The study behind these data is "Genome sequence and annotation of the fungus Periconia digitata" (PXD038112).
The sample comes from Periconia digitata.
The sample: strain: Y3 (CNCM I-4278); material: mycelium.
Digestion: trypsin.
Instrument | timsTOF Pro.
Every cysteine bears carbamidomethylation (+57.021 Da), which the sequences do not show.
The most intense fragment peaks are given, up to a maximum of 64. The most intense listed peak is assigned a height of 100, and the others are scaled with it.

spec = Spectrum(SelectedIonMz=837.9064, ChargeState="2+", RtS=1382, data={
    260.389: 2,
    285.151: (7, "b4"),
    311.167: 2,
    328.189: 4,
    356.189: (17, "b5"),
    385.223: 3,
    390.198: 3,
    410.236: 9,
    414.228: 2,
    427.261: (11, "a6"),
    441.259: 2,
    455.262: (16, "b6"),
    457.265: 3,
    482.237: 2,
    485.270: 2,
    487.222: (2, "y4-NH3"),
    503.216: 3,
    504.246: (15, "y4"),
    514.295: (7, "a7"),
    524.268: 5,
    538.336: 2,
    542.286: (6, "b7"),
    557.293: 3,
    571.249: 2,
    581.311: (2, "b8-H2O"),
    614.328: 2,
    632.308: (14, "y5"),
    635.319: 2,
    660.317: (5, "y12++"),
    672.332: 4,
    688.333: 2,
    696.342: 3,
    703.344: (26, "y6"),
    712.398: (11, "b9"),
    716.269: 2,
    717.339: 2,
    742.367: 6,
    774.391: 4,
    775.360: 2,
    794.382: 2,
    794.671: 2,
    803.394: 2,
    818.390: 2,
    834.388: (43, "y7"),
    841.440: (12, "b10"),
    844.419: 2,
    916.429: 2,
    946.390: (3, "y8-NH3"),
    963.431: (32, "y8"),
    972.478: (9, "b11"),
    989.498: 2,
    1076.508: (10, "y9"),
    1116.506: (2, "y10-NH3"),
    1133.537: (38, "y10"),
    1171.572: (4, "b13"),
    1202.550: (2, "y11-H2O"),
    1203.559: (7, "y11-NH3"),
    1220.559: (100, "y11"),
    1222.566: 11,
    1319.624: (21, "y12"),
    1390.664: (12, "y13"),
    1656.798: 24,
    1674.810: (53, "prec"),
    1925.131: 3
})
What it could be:
  AGGVAVSGLEMAQNSQR (confidence 0.99)
Formula: C67H115N23O25S
Error: -10.3 ppm
Intensity explained: 79%
Cleavages seen: 10 of 16
Source protein: Glutamate dehydrogenase (PDIGIT_LOCUS11818, A0A9W4UM32)
Position in protein: 371-387
Species: Periconia digitata
Termini: one end was not made by the enzyme
Order not shown by the fragments: A1-V4, N14-R17